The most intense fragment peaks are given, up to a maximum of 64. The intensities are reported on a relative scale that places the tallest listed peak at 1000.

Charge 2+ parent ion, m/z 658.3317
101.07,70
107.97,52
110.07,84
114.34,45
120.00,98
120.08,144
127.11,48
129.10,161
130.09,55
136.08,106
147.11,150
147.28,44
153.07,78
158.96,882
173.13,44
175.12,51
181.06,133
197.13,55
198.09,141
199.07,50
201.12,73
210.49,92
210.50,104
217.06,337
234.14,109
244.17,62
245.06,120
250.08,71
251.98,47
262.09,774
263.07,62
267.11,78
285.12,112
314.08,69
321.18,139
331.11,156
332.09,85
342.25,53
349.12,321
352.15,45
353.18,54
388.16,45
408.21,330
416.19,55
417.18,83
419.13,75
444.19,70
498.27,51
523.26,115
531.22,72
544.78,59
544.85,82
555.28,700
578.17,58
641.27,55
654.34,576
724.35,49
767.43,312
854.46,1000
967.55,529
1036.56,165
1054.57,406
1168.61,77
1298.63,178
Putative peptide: M[+15.9949]NSLSIVFSSSK [99%]
Formula: C56H94N14O20S; Theoretical neutral mass: 1314.6490 Da; Precursor mass error: -0.1 ppm; Share of listed intensity explained: 64%; Bonds covered: 11 of 11; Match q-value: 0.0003; Protein match: Uncharacterized protein (NVIE_005370, A0A060HMD5); Residues the ladder does not order: none
Annotated peaks:
- 147.11: y1
- 234.14: y2
- 321.18: y3
- 408.21: y4
- 555.28: y5
- 654.34: y6
- 767.43: y7
- 854.46: y8
- 967.55: y9
- 1054.57: y10
- 1168.61: y11
- 262.09: b2
- 349.12: b3
- 129.10: y1-H2O
- 130.09: y1-NH3
- 1036.56: y10-H2O
- 198.09: b2-CH4SO
- 245.06: b2-NH3
- 285.12: b3-CH4SO
- 331.11: b3-H2O
- 332.09: b3-NH3
- 444.19: b4-H2O
- 531.22: b5-H2O
- 173.13: internal SL-CO
- 201.12: internal SL
- 120.08: imm F

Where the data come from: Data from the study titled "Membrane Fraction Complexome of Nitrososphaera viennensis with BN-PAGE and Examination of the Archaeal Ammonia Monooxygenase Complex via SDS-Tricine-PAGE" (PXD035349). The sample analysed here came from Nitrososphaera viennensis EN76. The peptides result from digestion with trypsin. Acquired on Q Exactive HF. Processing: isotope clusters collapsed and converted to charge 1; other peaks left as measured.